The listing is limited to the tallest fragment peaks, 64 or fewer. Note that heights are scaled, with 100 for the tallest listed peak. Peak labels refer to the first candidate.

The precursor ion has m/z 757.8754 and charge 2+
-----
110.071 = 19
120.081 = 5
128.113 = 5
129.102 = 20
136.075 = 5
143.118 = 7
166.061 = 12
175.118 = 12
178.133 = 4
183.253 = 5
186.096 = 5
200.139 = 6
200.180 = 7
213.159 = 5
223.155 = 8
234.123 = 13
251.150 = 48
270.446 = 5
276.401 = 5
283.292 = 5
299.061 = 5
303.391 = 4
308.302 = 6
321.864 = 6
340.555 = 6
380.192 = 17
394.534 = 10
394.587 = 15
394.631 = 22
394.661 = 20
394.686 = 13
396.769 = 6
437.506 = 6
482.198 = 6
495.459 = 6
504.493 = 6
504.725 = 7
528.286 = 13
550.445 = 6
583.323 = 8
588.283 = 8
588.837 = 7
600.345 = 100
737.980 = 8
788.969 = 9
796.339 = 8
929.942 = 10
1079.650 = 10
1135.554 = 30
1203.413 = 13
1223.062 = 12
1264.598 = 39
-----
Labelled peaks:
175.118: y1 +R
600.345: y5
1135.554: y9
1264.598: y10 +E
251.150: b2 +LH
380.192: b3 +E
583.323: y5-NH3
223.155: a2
110.071: imm(H)
120.081: imm(F)
Peptide: LHEFC[+57.0215]LDPSLQR
Match probability: 0.90
Calculated mass: 1513.7347 Da
Precursor error: +1.0 ppm
Bonds covered: 4 of 11
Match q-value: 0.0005
Source protein: Oligomycin sensitivity conferral protein (G4LWT1)
Location: 66-77
Taxon: Schistosoma mansoni
Observed mass: 1513.736 Da

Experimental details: In terms of species, the sample is from Schistosoma mansoni. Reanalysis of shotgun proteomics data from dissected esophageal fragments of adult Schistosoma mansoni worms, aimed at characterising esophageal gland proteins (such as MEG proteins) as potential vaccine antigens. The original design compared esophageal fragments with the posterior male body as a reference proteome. Conditions of this sample: material: esophageal fragment of adult worm; time: adult, 45 days after mouse infection. Digestion of the proteins employed trypsin. MS used: Q Exactive HF.